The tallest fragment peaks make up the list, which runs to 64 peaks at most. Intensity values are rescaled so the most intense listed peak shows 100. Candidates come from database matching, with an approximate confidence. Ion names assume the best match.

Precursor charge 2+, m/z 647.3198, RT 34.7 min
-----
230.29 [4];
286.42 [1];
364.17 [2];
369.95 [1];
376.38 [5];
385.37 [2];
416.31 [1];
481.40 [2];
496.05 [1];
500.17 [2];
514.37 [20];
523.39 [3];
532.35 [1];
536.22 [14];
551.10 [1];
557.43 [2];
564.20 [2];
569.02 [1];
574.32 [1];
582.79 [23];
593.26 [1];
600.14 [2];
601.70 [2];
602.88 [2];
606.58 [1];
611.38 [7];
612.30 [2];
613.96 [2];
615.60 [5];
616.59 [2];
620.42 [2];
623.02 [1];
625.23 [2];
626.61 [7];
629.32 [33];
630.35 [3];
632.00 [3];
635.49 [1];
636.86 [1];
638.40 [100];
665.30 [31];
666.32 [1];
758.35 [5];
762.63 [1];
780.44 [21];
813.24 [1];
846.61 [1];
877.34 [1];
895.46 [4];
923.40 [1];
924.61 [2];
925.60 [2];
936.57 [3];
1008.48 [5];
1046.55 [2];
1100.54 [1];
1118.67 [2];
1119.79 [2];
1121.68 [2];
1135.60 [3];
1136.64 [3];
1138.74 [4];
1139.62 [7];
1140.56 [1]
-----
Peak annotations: {"376.38": "y(1) +K[TMT6plex]", "536.22": "y(2) +C[Carbamidomethyl]", "665.30": "y(3) +E", "780.44": "y(4) +D", "895.46": "y(5) +D", "1008.48": "y(6) +L", "582.79": "y(7)^2 +R", "514.37": "b(4)", "629.32": "b(5) +D", "758.35": "b(6) +E", "611.38": "b(5)-H2O", "638.40": "precursor-H2O^2", "630.35": "b(5)+i", "666.32": "y(3)+i"}
Top candidate: ERLDDEC[Carbamidomethyl]K[TMT6plex]
Conf.: confident, 99%
Alternative assignments: none found
Mods: carbamidomethylation on C7 and a TMT 6/10/11-plex tag on K8
Elemental formula: C49[13C]4H89N14[15N]O20S
Monoisotopic mass: 1292.6234 Da
Backbone bonds with an ion: 7 of 7
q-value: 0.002
From protein: 40S ribosomal protein S9-2 (PAPYR_5108, A0ABQ8UIJ8)
Protein positions: 19-26
Protein's organism: Paratrimastix pyriformis
Precursor neutral mass: 1292.625 Da
Stretches of unproven order: none

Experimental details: The biological source of the sample is Paratrimastix pyriformis. Sample conditions: material: cells; tmt channels: differential centrifugation subcellular fractions (LOPIT). Digestion was done with trypsin. Precursors were fragmented using CID; instrument: Orbitrap Fusion. Expect fragment mass errors of up to 0.5 m/z.